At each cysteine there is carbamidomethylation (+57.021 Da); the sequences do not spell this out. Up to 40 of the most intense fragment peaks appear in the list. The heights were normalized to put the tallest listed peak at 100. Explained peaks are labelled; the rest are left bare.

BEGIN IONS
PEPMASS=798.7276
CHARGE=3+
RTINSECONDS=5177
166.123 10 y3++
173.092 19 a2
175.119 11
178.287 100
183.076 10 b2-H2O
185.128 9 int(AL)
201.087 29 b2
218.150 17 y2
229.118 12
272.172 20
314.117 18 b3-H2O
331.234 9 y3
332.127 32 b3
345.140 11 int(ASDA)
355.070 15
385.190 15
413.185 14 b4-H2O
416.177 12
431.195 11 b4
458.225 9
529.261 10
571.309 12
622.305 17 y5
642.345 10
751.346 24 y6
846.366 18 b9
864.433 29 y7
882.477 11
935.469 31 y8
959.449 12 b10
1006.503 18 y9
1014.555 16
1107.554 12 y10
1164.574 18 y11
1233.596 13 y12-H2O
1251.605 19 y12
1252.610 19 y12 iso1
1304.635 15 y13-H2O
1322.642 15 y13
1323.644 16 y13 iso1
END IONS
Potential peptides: {"EAMVASDAALLASGTAALECMLAK": "99%"}
Calculated mass: 2393.1641 Da | Share of listed intensity explained: 65% | Protein's organism: Escherichia coli | Stretches of unproven order: E1-A2, A5-A9, C20-M21, A23-K24

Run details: Source species: Escherichia coli. Sample conditions: run type: fraction series; strain: K12; material: affinity pull-down eluate from cell lysate; genotype: SPA-tagged nusG; treatment: anti-FLAG pull-down, bait NusG; extract: sulfo-SDA crosslinked tryptic peptides, peptide size exclusion fraction; fraction: SEC fraction 07. Enzymatic digestion was performed using trypsin. Which instrument? Orbitrap Fusion Lumos.